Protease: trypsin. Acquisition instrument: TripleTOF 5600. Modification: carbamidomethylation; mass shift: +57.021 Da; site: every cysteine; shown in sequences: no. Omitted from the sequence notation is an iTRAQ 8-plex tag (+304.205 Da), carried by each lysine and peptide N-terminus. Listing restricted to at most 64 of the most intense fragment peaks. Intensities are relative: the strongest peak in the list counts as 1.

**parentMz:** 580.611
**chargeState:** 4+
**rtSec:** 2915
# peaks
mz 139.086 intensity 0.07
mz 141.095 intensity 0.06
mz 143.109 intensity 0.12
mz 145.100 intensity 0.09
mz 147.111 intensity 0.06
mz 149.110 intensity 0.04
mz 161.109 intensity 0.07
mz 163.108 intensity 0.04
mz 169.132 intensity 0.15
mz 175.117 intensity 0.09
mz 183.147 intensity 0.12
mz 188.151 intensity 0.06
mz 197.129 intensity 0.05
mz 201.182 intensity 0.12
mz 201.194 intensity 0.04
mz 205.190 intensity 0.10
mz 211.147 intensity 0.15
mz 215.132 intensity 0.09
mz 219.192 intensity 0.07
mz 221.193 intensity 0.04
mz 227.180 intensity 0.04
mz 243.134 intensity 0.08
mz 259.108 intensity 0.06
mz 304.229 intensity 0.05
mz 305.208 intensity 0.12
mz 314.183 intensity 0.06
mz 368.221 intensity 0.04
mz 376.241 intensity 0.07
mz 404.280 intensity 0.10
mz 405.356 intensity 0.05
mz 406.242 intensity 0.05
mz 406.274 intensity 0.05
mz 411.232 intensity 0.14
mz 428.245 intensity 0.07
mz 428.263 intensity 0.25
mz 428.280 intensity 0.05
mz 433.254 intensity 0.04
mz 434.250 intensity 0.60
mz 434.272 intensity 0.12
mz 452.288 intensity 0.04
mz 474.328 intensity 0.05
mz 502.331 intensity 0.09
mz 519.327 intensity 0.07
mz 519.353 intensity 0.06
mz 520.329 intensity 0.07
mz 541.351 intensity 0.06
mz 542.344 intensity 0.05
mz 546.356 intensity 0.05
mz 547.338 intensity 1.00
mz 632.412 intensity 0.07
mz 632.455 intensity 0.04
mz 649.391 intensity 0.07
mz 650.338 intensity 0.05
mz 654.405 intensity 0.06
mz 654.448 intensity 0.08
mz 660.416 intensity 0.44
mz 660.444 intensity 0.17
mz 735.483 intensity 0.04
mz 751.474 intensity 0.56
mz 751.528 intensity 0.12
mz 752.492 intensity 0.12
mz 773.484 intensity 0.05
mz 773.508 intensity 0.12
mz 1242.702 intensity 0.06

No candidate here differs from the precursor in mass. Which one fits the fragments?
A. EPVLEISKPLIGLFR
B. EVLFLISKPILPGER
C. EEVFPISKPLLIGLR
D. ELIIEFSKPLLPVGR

D. Match counts for b and y ions: 2 for A, 3 for B, 2 for C and 8 for D.

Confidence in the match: very strong
Identified fragments:
175.117: y1
305.208: whole tag
314.183: y3-NH3
376.241: y7++
411.232: y4-NH3
428.263: y4
434.250: b1
547.338: b2
660.416: b3
751.474: y7
773.508: b4